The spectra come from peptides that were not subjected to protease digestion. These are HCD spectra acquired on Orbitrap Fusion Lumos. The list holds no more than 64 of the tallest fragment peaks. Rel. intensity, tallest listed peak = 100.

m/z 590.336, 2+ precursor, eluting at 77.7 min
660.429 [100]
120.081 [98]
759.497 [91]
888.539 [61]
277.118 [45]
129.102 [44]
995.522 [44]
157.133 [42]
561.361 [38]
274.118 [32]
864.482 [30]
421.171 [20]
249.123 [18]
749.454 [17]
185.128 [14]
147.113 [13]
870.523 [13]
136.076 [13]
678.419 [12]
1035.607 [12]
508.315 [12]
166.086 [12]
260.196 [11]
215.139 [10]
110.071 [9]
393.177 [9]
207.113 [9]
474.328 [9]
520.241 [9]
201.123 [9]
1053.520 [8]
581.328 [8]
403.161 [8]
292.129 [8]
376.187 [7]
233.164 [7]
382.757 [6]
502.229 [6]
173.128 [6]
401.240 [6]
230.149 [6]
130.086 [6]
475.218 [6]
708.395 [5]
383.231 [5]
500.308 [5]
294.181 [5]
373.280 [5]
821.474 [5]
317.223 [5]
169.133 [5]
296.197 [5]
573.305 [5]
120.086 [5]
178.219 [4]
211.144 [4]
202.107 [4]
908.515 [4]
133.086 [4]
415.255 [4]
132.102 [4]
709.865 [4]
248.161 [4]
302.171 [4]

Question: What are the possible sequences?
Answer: GSFEVVSTLIK
ID confidence: 0.99

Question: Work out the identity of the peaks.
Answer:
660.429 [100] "y6"
120.081 [98] "immonium F"
759.497 [91] "y7"
888.539 [61] "y8"
277.118 [45] "int FE"
129.102 [44] "y1-H2O"
995.522 [44] "unknown"
157.133 [42] "unknown"
561.361 [38] "y5"
274.118 [32] "b3-H2O"
864.482 [30] "unknown"
421.171 [20] "b4"
249.123 [18] "int FE-CO"
749.454 [17] "unknown"
185.128 [14] "unknown"
147.113 [13] "y1"
870.523 [13] "y8-H2O"
136.076 [13] "unknown"
678.419 [12] "unknown"
1035.607 [12] "y9"
508.315 [12] "unknown"
166.086 [12] "unknown"
260.196 [11] "y2"
215.139 [10] "int TL"
110.071 [9] "unknown"
393.177 [9] "a4"
207.113 [9] "unknown"
474.328 [9] "y4"
520.241 [9] "b5"
201.123 [9] "unknown"
1053.520 [8] "unknown"
581.328 [8] "prec-H2O 2+"
403.161 [8] "b4-H2O"
292.129 [8] "b3"
376.187 [7] "int FEV"
233.164 [7] "unknown"
382.757 [6] "unknown"
502.229 [6] "b5-H2O"
173.128 [6] "unknown"
401.240 [6] "int VSTL"
230.149 [6] "unknown"
130.086 [6] "y1-NH3"
475.218 [6] "unknown"
708.395 [5] "unknown"
383.231 [5] "unknown"
500.308 [5] "unknown"
294.181 [5] "unknown"
373.280 [5] "y3"
821.474 [5] "unknown"
317.223 [5] "unknown"
169.133 [5] "unknown"
296.197 [5] "unknown"
573.305 [5] "unknown"
120.086 [5] "unknown"
178.219 [4] "unknown"
211.144 [4] "unknown"
202.107 [4] "unknown"
908.515 [4] "unknown"
133.086 [4] "unknown"
415.255 [4] "int STLI"
132.102 [4] "unknown"
709.865 [4] "unknown"
248.161 [4] "unknown"
302.171 [4] "int STL"

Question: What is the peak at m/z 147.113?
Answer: Identity of m/z 147.113: y1 - the last residue (K), charge 1+.

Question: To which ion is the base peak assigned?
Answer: The signal at m/z 660.429 corresponds to y6, namely the last 6 residues (VSTLIK), charge 1+.

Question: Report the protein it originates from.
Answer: Protein YIPF4 (YIPF4, Q9BSR8), residues 189 to 199.

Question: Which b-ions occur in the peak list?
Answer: b3, b4 and b5.